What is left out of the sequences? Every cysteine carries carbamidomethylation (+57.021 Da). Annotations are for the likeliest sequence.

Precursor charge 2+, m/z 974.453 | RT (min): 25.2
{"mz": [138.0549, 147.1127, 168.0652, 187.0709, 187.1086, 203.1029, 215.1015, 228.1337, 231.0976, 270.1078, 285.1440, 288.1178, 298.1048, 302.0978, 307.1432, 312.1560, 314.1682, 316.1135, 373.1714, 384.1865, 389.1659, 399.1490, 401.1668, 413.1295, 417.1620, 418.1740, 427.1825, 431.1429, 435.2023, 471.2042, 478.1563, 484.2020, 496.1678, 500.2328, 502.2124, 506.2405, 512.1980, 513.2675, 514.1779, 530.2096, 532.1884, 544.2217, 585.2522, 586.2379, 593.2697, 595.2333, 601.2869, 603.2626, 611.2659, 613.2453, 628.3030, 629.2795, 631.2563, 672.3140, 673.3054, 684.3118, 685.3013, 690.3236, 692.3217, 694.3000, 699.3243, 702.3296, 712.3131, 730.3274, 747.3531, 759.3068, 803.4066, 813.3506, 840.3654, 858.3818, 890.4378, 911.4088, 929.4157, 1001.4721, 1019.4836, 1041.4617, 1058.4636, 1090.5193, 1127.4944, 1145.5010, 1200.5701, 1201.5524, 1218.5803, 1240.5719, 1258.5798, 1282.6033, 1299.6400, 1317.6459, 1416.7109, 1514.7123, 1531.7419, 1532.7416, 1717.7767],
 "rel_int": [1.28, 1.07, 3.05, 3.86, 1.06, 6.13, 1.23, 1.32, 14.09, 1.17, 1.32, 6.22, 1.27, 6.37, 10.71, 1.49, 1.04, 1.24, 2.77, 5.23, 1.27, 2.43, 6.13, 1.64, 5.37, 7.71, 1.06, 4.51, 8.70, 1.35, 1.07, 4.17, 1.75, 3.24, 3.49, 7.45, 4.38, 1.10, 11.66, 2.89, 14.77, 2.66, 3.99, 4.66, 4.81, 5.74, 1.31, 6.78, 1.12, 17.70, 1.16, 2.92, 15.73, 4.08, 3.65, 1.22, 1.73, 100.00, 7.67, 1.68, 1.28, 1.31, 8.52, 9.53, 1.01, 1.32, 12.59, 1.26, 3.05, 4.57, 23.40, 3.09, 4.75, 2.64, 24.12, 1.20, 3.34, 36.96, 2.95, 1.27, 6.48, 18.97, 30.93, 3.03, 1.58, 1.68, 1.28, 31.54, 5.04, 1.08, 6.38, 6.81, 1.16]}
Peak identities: 147.1127 y1; 307.1432 y2; 435.2023 y3; 506.2405 y4; 593.2697 y5; 690.3236 y6; 803.4066 y7; 890.4378 y8; 1019.4836 y9; 1090.5193 y10; 1218.5803 y11; 1317.6459 y12; 1416.7109 y13; 1531.7419 y14; 231.0976 b2; 288.1178 b3; 417.1620 b4; 532.1884 b5; 631.2563 b6; 730.3274 b7; 858.3818 b8; 929.4157 b9; 1058.4636 b10; 1145.5010 b11; 1258.5798 b12; 418.1740 y3-17; 672.3140 y6-18; 1001.4721 y9-18; 1200.5701 y11-18; 1201.5524 y11-17; 1299.6400 y12-18; 1514.7123 y14-17; 270.1078 b3-18; 399.1490 b4-18; 514.1779 b5-18; 613.2453 b6-18; 712.3131 b7-18; 840.3654 b8-18; 911.4088 b9-18; 1127.4944 b11-18; 1240.5719 b12-18; 203.1029 a2; 389.1659 a4; 603.2626 a6; 702.3296 a7; 187.0709 internal EG; 187.1086 internal DV-28; 215.1015 internal DV; 228.1337 internal VQ; 298.1048 internal EGE-18; 302.0978 internal GED; 314.1682 internal DVV; 316.1135 internal EGE; 384.1865 internal PSAQ; 401.1668 internal GEDV; 431.1429 internal EGED; 544.2217 internal PSAQC; 1532.7416 y14 isotope
Putative IDs:
* TEGEDVVQAESLPSAQCK (99%)
PTMs: only the fixed ones; Formula: C79H130N22O33S; Monoisotopic mass: 1946.8891 Da; Matched intensity: 87%; Cleavages seen: 16 of 17; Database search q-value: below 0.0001; Protein: Cytosol aminopeptidase domain-containing protein (NEZAVI_LOCUS5219, A0A9P0H0V7); Location: 434-451; Observed mass: 1946.891 Da; Residues the ladder does not order: T1-E2

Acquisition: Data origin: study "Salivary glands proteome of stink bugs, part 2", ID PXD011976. Material from Nezara viridula was analysed. Experimental condition: material: salivary glands; sex and stage: mature female; extract: soluble protein extract, trypsin digest. Proteolysis was carried out with trypsin. Acquired on Q Exactive Plus.